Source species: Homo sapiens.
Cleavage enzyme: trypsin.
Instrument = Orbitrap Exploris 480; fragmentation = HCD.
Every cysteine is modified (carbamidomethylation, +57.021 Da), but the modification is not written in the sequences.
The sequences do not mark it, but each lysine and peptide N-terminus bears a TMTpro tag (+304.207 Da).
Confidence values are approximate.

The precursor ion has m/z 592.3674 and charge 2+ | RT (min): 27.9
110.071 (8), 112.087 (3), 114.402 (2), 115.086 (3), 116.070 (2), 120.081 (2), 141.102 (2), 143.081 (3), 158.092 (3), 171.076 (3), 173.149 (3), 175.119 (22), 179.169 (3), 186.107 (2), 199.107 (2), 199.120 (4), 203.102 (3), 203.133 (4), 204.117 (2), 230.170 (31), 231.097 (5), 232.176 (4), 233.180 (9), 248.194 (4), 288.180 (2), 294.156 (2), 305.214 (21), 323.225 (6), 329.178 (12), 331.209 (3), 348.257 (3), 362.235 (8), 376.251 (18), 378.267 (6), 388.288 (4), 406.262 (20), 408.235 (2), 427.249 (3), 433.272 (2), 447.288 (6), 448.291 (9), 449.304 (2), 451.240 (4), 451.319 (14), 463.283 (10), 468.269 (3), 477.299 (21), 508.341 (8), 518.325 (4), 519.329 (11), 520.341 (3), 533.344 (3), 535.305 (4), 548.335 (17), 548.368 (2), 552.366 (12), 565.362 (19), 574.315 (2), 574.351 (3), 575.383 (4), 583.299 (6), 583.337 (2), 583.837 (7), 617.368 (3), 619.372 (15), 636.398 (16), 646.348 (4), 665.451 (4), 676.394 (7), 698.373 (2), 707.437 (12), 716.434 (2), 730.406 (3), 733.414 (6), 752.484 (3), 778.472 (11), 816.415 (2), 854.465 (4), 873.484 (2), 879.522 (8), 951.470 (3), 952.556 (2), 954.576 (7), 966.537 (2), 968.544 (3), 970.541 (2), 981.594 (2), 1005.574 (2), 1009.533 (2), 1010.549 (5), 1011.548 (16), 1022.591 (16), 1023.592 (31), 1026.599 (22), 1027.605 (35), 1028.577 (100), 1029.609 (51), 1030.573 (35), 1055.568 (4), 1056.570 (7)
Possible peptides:
1) TAAAGGK: 99%
Elemental formula: C39[13C]14H92N10[15N]4O15 | Calculated mass: 1182.7218 Da | Mass error: -1.3 ppm | Matched intensity: 23% | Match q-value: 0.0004 | Source protein: Histone H1.10 (H1-10, Q92522) | Protein positions: 189-195 | Residues the ladder does not order: none
Ions assigned:
y1 451.32
y2 508.34
y3 565.36
y4 636.40
y5 707.44
y6 778.47
b1 406.26
b2 477.30
b3 548.34
b4 619.37
b5 676.39
b6 733.41
a1 378.27
a2 449.30
a3 520.34
cleaved tag 305.21